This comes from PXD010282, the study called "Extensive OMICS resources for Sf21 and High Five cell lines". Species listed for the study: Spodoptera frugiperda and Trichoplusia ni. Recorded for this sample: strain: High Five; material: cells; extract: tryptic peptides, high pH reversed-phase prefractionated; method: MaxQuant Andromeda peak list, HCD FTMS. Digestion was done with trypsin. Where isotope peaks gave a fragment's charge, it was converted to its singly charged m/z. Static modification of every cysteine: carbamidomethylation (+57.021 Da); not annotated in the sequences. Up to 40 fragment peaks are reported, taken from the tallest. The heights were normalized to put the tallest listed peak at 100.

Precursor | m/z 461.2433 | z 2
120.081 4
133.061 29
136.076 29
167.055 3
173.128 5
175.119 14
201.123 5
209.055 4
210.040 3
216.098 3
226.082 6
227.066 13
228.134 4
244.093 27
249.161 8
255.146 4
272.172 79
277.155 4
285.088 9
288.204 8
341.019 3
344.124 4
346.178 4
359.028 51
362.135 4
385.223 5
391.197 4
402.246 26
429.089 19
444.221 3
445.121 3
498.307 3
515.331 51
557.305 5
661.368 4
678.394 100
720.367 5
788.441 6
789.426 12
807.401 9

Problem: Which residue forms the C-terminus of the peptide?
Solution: R, arginine.

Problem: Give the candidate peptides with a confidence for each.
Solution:
#1 DQYLNLR, very strong

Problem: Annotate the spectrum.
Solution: 136.076 -> imm Y, 175.119 -> y1, 216.098 -> a2, 226.082 -> b2-H2O, 227.066 -> b2-NH3, 228.134 -> int(LN), 244.093 -> b2, 249.161 -> int(YL-CO), 277.155 -> int(YL), 288.204 -> y2, 385.223 -> y3-NH3, 391.197 -> int(YLN), 402.246 -> y3, 498.307 -> y4-NH3, 515.331 -> y4, 661.368 -> y5-NH3, 678.394 -> y5, 789.426 -> y6-NH3

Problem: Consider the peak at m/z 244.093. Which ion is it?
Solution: Assignment for m/z 244.093: b2, i.e. the first 2 residues (DQ), charge 1+.

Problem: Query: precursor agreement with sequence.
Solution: A theoretical m/z of 461.2431 puts the error at +0.5 ppm.